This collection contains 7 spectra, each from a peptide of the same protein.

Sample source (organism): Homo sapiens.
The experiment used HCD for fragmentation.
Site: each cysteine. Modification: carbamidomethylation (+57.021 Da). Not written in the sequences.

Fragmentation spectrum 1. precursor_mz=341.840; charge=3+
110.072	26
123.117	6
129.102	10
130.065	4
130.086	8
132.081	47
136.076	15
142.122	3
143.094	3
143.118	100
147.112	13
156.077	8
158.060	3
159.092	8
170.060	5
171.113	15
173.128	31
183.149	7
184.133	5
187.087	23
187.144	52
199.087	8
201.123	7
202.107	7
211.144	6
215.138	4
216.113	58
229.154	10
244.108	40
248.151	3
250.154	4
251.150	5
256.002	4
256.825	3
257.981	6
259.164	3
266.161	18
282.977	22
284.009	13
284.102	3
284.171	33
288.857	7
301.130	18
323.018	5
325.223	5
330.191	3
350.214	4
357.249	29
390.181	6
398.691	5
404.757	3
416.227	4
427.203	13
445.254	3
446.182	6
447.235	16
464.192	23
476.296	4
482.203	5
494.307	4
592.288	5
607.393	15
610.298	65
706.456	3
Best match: GLGWYYHK
ID confidence: very strong
Runners-up: none found
Explained peaks:
147.112 y1
284.171 y2
447.235 y3
610.298 y4
398.691 y5++
427.203 y6++
171.113 b2
129.102 y1-H2O
130.086 y1-NH3
266.161 y2-H2O
592.288 y4-H2O
390.181 y5-NH3++
143.118 a2
464.192 internal YYH
110.072 H immonium
136.076 Y immonium
159.092 W immonium

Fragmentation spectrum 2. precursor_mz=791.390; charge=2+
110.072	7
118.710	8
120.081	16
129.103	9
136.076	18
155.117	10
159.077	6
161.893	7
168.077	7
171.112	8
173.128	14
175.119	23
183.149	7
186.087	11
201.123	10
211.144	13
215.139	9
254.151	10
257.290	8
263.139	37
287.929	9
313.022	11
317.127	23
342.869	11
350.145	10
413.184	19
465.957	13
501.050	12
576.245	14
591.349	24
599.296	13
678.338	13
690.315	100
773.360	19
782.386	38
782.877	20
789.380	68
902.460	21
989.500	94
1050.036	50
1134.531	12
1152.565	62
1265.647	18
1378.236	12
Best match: QGMLYSLVGGQGSER
ID confidence: very strong
Runners-up: none found
Explained peaks:
175.119 y1
690.315 y7
789.380 y8
902.460 y9
989.500 y10
1152.565 y11
1265.647 y12
186.087 b2
317.127 b3
168.077 b2-H2O
413.184 b4-NH3
576.245 b5-NH3
782.386 parent-H2O++
782.877 parent-NH3++
173.128 internal SL-CO
201.123 internal SL
136.076 Y immonium

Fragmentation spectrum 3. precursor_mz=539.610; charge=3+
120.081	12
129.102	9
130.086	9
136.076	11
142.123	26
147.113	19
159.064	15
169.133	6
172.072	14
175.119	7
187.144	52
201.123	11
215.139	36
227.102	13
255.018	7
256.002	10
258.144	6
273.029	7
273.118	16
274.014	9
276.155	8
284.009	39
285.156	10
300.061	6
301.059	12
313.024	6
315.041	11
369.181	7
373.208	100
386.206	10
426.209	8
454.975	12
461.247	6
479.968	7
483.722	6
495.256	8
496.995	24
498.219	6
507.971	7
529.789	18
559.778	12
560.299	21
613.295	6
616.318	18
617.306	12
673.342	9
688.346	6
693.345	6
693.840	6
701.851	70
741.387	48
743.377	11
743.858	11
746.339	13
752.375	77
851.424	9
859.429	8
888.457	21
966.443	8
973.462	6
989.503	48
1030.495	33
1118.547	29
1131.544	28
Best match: ITGNLETFPRDPEK
ID confidence: strong
Runners-up: none found
Explained peaks:
147.113 y1
276.155 y2
373.208 y3
741.387 y6
888.457 y7
989.503 y8
495.256 y8++
1118.547 y9
559.778 y9++
616.318 y10++
673.342 y11++
701.851 y12++
752.375 y13++
215.139 b2
386.206 b4
129.102 y1-H2O
130.086 y1-NH3
258.144 y2-H2O
743.377 y13-H2O++
743.858 y13-NH3++
187.144 a2
172.072 internal GN
227.102 internal PE
273.118 internal TGN
285.156 internal GNL
120.081 F immonium

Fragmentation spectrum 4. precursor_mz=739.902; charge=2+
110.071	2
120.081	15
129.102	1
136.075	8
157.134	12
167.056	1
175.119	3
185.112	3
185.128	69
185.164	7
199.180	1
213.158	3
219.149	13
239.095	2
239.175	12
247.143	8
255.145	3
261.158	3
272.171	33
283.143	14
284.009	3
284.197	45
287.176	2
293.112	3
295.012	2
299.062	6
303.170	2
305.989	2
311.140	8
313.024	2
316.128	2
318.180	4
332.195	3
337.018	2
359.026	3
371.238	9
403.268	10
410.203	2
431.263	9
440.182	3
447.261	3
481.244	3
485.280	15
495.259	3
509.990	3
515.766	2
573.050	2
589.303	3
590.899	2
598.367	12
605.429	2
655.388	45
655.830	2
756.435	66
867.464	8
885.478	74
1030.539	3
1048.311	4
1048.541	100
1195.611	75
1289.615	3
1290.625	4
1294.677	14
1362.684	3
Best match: LAVFYETGLNVPR
ID confidence: very strong
Runners-up: none found
Explained peaks:
175.119 y1
272.171 y2
371.238 y3
485.280 y4
598.367 y5
655.388 y6
756.435 y7
885.478 y8
1048.541 y9
1195.611 y10
1294.677 y11
185.128 b2
284.197 b3
431.263 b4
255.145 y2-NH3
867.464 y8-H2O
1030.539 y9-H2O
515.766 y9-H2O++
589.303 y10-H2O++
157.134 a2
403.268 a4
219.149 internal VF-CO
247.143 internal VF
283.143 internal FY-CO
293.112 internal YE
311.140 internal FY
318.180 internal AVF
440.182 internal FYE
481.244 internal AVFY
120.081 F immonium
136.075 Y immonium

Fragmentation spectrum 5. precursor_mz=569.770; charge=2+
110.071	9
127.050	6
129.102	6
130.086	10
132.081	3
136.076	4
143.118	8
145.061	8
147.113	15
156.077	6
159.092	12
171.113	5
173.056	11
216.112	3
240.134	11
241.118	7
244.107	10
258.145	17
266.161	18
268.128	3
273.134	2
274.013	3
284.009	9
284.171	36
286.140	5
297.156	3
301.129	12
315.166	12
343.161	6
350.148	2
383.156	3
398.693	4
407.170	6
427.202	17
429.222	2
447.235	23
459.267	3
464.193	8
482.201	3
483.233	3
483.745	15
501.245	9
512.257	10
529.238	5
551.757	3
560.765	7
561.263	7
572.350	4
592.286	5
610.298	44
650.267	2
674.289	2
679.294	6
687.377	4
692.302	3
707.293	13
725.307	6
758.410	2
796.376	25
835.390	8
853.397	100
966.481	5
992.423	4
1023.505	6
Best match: N[Deamidated]GLGWYYHK
ID confidence: very strong
Runners-up: none found
Explained peaks:
147.113 y1
284.171 y2
447.235 y3
610.298 y4
796.376 y5
398.693 y5++
853.397 y6
427.202 y6++
966.481 y7
483.745 y7++
1023.505 y8
512.257 y8++
173.056 b2
286.140 b3
343.161 b4
529.238 b5
692.302 b6
992.423 b8
129.102 y1-H2O
130.086 y1-NH3
266.161 y2-H2O
429.222 y3-H2O
592.286 y4-H2O
268.128 b3-H2O
674.289 b6-H2O
145.061 a2
258.145 a3
315.166 a4
501.245 a5
560.765 parent-H2O++
143.118 internal GL-CO
171.113 internal GL
216.112 internal GW-CO
244.107 internal GW
273.134 internal YH-CO
301.129 internal YH
350.148 internal WY
407.170 internal GWY
464.193 internal YYH
650.267 internal WYYH
110.071 H immonium
136.076 Y immonium
159.092 W immonium
561.263 parent-H2O++ isotope

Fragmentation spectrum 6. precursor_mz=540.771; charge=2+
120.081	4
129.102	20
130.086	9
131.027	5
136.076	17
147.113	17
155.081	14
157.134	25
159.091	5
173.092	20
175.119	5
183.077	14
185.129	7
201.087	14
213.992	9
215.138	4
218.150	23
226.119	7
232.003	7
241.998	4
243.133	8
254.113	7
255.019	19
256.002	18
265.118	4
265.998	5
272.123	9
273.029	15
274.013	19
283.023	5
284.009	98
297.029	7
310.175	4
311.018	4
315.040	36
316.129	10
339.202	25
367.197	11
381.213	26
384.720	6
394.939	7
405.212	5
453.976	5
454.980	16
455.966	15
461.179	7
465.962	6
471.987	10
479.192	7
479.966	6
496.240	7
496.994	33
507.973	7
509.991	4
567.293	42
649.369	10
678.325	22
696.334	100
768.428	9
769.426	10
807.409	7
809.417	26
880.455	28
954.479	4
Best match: EAAIEWYAK
ID confidence: very strong
Runners-up: none found
Explained peaks:
147.113 y1
218.150 y2
381.213 y3
567.293 y4
696.334 y5
809.417 y6
405.212 y6++
880.455 y7
201.087 b2
272.123 b3
129.102 y1-H2O
130.086 y1-NH3
678.325 y5-H2O
183.077 b2-H2O
254.113 b3-H2O
367.197 b4-H2O
496.240 b5-H2O
173.092 a2
157.134 internal AI-CO
185.129 internal AI
215.138 internal IE-CO
243.133 internal IE
316.129 internal EW
461.179 internal EWY-H2O
479.192 internal EWY
136.076 Y immonium
159.091 W immonium

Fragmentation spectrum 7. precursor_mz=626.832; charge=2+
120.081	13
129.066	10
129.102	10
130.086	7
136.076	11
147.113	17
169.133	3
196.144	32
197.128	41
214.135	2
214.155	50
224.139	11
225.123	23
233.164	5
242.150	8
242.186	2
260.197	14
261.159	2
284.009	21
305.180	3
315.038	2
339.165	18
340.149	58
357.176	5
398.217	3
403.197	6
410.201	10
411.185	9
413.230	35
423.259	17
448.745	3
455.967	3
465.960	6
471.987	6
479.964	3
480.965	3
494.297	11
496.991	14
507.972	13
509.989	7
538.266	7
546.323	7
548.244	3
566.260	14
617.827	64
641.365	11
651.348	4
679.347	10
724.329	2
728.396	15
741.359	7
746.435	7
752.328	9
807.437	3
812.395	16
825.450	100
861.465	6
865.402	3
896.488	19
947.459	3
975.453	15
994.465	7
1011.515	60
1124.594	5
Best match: QIDAPSFAYLK
ID confidence: very strong
Runners-up: none found
Explained peaks:
147.113 y1
260.197 y2
423.259 y3
494.297 y4
641.365 y5
728.396 y6
825.450 y7
413.230 y7++
896.488 y8
448.745 y8++
1011.515 y9
1124.594 y10
242.150 b2
357.176 b3
129.102 y1-H2O
130.086 y1-NH3
242.186 y2-H2O
807.437 y7-H2O
224.139 b2-H2O
225.123 b2-NH3
339.165 b3-H2O
340.149 b3-NH3
410.201 b4-H2O
411.185 b4-NH3
741.359 b7-H2O
812.395 b8-H2O
975.453 b9-H2O
214.155 a2
617.827 parent-H2O++
403.197 internal APSF
566.260 internal PSFAY
679.347 internal PSFAYL
120.081 F immonium
136.076 Y immonium

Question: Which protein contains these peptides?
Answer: Protein sel-1 homolog 3 (SEL1L3, Q68CR1).

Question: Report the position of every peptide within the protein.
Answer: LAVFYETGLNVPR (576-588), QGMLYSLVGGQGSER (592-606), EAAIEWYAK (711-719), NGLGWYYHK (767-775), GLGWYYHK (768-775), ITGNLETFPRDPEK (846-859), QIDAPSFAYLK (942-952).

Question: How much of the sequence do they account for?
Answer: Of the 1132 residues in the protein, the peptides cover 71, or 6%.